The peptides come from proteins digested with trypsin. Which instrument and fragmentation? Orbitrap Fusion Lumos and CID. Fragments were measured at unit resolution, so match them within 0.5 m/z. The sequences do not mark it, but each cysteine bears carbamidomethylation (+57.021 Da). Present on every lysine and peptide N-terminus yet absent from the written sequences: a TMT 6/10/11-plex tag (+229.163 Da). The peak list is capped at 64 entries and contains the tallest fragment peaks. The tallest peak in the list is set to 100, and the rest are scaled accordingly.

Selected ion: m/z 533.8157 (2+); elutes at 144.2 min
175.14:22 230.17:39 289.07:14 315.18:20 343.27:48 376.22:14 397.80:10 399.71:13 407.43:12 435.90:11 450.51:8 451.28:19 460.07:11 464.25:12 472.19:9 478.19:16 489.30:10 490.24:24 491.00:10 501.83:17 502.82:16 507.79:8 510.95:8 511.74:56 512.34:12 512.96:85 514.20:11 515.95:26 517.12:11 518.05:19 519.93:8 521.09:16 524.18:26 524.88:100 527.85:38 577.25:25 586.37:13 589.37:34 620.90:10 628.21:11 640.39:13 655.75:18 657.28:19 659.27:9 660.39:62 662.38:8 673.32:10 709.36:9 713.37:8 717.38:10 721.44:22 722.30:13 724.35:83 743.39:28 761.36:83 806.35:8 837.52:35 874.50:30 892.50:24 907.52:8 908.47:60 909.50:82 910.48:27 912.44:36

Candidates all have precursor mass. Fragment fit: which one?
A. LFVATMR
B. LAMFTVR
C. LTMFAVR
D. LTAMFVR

LFVATMR (A). Ion matches (b and y): 12 for A, 4 for B, 5 for C and 4 for D.

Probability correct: 99%
Peak annotations: 175.14 is y1; 289.07 is y2-NH3 or y5++; 315.18 is a1; 343.27 is b1; 478.19 is y4; 490.24 is b2; 524.88 is parent-H2O++; 577.25 is y5; 589.37 is b3; 660.39 is b4; 724.35 is y6; 743.39 is b5-H2O; 761.36 is b5; 874.50 is b6-H2O; 892.50 is b6